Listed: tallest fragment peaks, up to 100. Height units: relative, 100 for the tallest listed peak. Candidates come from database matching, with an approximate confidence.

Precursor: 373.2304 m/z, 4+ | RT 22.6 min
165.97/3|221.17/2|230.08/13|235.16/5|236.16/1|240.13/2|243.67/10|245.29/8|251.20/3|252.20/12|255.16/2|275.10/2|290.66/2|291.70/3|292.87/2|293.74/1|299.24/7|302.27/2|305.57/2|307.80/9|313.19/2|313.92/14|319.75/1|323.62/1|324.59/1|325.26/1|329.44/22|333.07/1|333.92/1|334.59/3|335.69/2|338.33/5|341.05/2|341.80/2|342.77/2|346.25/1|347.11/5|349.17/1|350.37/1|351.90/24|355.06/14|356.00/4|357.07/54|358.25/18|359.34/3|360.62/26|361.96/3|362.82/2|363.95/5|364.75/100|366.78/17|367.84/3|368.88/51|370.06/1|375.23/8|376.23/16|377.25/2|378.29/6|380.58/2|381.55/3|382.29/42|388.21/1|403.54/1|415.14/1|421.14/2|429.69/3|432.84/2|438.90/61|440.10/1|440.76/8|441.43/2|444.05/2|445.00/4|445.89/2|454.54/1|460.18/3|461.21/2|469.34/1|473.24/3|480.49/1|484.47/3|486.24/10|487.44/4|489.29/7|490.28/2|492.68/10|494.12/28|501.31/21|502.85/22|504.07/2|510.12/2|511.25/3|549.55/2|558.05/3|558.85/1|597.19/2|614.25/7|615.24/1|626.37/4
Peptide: [+229.1629]-QQQIHHIK[+229.1629] (99%)
Modifications: a TMT 6/10/11-plex tag on the N-terminus and a TMT 6/10/11-plex tag on K8 | Calculated mass: 1488.8931 Da | Matched intensity: 34% | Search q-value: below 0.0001 | Residues the ladder does not order: Q1-Q2
Fragment assignments: y2++ = 245.29 | y3++ = 313.92 | parent-H2O++++ = 368.88 | y1 = 376.23 | y1 13C = 377.25 | y4++ = 382.29 | y5++ = 438.90 | b2 = 486.24 | b2 13C = 487.44 | y2 = 489.29 | y2 13C = 490.28 | b6++ = 501.31 | y6++ = 502.85 | b3 = 614.25 | b3 13C = 615.24 | y3 = 626.37

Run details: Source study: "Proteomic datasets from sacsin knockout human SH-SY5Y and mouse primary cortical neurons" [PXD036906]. Sample source (organism): Mus musculus. Digest: trypsin. Precursors were fragmented using CID. Fragments were measured at unit resolution, so match them within 0.5 m/z.